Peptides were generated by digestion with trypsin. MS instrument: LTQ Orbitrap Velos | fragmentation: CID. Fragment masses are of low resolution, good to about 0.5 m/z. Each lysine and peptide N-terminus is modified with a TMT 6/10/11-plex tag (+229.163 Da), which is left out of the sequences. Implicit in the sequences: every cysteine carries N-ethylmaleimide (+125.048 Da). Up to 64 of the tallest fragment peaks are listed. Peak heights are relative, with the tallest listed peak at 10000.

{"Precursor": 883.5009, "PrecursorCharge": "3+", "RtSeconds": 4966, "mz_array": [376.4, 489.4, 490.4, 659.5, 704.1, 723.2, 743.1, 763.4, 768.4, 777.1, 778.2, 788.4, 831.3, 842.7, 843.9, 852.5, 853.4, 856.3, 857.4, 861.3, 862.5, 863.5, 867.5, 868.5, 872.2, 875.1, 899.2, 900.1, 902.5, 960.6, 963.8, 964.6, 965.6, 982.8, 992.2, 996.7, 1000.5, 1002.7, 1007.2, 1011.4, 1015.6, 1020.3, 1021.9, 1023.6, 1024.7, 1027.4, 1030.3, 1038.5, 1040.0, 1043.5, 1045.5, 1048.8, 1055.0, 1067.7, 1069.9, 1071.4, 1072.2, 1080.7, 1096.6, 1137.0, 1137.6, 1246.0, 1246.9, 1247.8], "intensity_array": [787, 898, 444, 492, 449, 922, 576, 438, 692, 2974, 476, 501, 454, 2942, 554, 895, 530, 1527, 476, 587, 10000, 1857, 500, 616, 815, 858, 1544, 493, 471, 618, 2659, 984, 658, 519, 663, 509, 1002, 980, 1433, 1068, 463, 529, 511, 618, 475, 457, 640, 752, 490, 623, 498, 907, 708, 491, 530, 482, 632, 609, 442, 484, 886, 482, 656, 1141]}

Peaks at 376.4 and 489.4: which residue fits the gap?
The interval measures 113.0 and matches leucine or isoleucine (L/I), residue mass 113.1.

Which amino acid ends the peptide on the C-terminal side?
K (lysine).

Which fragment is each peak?
376.4 [y1 +K]; 489.4 [y2 +I]; 723.2 [y4 +SM(+15.99)]; 852.5 [y5 +E]; 1096.6 [y7 +ML]; 777.1 [b10++]; 842.7 [b11++ +M]; 899.2 [b12++ +L]; 963.8 [b13++ +E]; 1007.2 [b14++ +S]; 1080.7 [b15++ +M(+15.99)]; 853.4 [y5 iso1]

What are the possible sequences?
AGKPVICATQMLESM(+15.99)IK (confidence 0.99)